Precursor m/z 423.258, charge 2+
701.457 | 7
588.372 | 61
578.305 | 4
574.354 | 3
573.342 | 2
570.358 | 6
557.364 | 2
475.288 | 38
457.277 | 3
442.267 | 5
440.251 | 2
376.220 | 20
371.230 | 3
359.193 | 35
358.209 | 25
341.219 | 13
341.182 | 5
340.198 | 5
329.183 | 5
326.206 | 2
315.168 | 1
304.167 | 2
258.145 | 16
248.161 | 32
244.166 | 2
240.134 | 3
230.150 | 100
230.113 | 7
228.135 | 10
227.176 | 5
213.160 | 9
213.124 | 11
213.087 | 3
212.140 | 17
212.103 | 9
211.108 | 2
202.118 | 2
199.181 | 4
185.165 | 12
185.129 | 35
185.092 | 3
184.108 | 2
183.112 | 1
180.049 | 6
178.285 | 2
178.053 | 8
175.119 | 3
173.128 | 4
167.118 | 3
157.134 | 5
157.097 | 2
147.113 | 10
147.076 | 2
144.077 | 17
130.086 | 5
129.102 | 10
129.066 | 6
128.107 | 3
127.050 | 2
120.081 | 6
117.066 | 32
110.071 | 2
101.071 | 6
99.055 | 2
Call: [Carbamidomethyl]-SLLVQTK
Confidence: 85%
Elemental formula: C37H68N10O12
Backbone bonds with an ion: 6 of 6
Neutral mass: 844.501 Da
Order not shown by the fragments: none
Peaks accounted for:
701.457 | 7 (y6)
588.372 | 61 (y5)
578.305 | 4 (none)
574.354 | 3 (none)
573.342 | 2 (none)
570.358 | 6 (y5-H2O)
557.364 | 2 (none)
475.288 | 38 (y4)
457.277 | 3 (y4-H2O)
442.267 | 5 (internal LVQT)
440.251 | 2 (none)
376.220 | 20 (y3)
371.230 | 3 (b3)
359.193 | 35 (y3-NH3)
358.209 | 25 (y3-H2O)
341.219 | 13 (internal LVQ)
341.182 | 5 (none)
340.198 | 5 (none)
329.183 | 5 (internal VQT)
326.206 | 2 (none)
315.168 | 1 (none)
304.167 | 2 (none)
258.145 | 16 (b2)
248.161 | 32 (y2)
244.166 | 2 (none)
240.134 | 3 (b2-H2O)
230.150 | 100 (a2)
230.113 | 7 (internal QT)
228.135 | 10 (internal VQ)
227.176 | 5 (internal LL)
213.160 | 9 (internal LV)
213.124 | 11 (none)
213.087 | 3 (none)
212.140 | 17 (none)
212.103 | 9 (internal QT-H2O)
211.108 | 2 (none)
202.118 | 2 (internal QT-CO)
199.181 | 4 (internal LL-CO)
185.165 | 12 (internal LV-CO)
185.129 | 35 (none)
185.092 | 3 (none)
184.108 | 2 (none)
183.112 | 1 (none)
180.049 | 6 (none)
178.285 | 2 (none)
178.053 | 8 (none)
175.119 | 3 (none)
173.128 | 4 (none)
167.118 | 3 (none)
157.134 | 5 (none)
157.097 | 2 (none)
147.113 | 10 (y1)
147.076 | 2 (none)
144.077 | 17 (none)
130.086 | 5 (y1-NH3)
129.102 | 10 (y1-H2O)
129.066 | 6 (none)
128.107 | 3 (none)
127.050 | 2 (none)
120.081 | 6 (none)
117.066 | 32 (a1)
110.071 | 2 (none)
101.071 | 6 (imm Q)
99.055 | 2 (none)

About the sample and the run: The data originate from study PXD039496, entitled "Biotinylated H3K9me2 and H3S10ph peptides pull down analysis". The material is from Mus musculus. Sample details: strain: EGFP-SSC cell line; material: spermatogonial stem cell lysate; treatment: H3K9me2 peptide bait; time: 48 h differentiation co-culture; extract: biotin-streptavidin peptide pull-down, on-bead digest. Protease for the digest: trypsin. Spectrometer: Orbitrap Fusion Lumos. Fragment m/z values are singly charged equivalents where a charge could be assigned, and as recorded otherwise.